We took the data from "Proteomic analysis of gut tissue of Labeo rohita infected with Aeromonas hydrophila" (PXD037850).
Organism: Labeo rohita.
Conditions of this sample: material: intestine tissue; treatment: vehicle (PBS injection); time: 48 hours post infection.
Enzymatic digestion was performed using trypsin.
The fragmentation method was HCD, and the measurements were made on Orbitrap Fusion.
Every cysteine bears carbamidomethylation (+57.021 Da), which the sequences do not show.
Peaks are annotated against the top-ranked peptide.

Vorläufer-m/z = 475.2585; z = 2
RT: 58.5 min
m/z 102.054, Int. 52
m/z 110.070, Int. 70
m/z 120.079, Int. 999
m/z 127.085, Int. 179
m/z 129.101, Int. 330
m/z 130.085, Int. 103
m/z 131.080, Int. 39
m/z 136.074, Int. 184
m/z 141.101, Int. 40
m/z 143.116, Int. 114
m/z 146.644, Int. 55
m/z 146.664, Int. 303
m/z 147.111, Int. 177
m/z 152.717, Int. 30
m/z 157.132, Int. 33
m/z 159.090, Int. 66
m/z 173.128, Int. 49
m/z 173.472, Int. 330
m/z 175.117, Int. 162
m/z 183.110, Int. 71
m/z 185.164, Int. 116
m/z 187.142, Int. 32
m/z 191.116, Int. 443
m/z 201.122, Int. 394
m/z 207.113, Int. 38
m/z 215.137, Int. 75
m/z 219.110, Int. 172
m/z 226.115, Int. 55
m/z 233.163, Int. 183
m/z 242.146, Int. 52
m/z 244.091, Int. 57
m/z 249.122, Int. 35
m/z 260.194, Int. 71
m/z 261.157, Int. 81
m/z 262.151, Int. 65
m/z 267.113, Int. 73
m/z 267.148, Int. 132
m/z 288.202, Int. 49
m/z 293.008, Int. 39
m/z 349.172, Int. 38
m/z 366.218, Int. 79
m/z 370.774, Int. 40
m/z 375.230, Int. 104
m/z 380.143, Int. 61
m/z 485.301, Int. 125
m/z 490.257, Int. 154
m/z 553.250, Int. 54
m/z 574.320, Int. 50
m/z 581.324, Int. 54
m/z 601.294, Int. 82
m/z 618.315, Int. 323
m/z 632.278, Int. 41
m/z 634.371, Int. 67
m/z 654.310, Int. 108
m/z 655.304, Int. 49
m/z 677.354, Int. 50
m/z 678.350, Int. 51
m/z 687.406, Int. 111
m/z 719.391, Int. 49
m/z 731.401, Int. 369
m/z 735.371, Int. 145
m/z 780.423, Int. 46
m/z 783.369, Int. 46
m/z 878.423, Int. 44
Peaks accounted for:
175.117: y1 +R
262.151: y2 +S
375.230: y3 +L
490.257: y4 +D
618.315: y5 +Q
731.401: y6 +L
219.110: b2 +AF
601.294: y5-NH3
191.116: a2
120.079: immonium F
Suggested sequence: AFLQDLSR
Chance of being right: 99%
Alternatives: none
PTMs: none
Mass error: -0.5 ppm
Explained intensity: 36%
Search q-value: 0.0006
Precursor neutral mass: 948.502 Da
Stretches of unproven order: A1-F2